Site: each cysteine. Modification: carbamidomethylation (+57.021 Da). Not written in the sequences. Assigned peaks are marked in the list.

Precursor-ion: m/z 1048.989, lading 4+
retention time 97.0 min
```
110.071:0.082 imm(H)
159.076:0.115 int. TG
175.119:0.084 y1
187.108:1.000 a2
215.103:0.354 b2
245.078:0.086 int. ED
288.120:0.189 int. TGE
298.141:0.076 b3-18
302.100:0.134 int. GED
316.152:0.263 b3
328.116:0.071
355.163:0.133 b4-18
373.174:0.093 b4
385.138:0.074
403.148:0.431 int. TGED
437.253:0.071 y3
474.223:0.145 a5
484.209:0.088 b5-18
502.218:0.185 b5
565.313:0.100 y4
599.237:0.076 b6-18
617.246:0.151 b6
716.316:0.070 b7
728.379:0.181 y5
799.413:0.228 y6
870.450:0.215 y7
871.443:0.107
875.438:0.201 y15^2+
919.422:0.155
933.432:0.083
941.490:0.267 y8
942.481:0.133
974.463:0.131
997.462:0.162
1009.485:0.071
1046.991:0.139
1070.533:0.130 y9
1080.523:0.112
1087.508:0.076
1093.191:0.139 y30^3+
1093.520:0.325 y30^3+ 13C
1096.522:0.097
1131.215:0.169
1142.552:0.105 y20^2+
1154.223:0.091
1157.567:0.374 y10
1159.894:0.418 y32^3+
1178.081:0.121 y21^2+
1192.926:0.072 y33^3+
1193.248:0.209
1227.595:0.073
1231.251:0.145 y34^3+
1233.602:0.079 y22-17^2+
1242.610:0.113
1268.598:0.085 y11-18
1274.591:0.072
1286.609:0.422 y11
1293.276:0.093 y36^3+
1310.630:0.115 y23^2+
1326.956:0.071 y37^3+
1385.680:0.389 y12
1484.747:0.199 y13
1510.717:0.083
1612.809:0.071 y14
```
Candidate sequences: {"DVTGEDVSLDELGGADHQASYGNIHQVVESEAAAYQYVR": "99%"}
Mods: none; Calculated mass: 4191.9257 Da; Bonds covered: 24 of 38; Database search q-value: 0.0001; From protein: Biotin-dependent long chain acyl-coenzyme A carboxylase beta4 subunit (accD4, O53578); Protein positions: 205-243; Protein's organism: Mycobacterium tuberculosis; Observed mass: 4191.927 Da
Likely also present: FNPDDPDAFAATGGWQSFR (2+), giving y9 1009.485, y10 1080.523, y11 1227.595, y14 1510.717

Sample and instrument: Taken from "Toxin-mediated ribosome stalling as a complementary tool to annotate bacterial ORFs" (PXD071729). Taxon: Mycobacterium tuberculosis H37Rv. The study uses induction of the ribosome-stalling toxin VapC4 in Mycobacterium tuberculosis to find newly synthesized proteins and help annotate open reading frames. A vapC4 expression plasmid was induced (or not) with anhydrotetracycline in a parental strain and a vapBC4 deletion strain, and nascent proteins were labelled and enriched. Digestion protease: trypsin. The peptides were measured on Orbitrap Eclipse.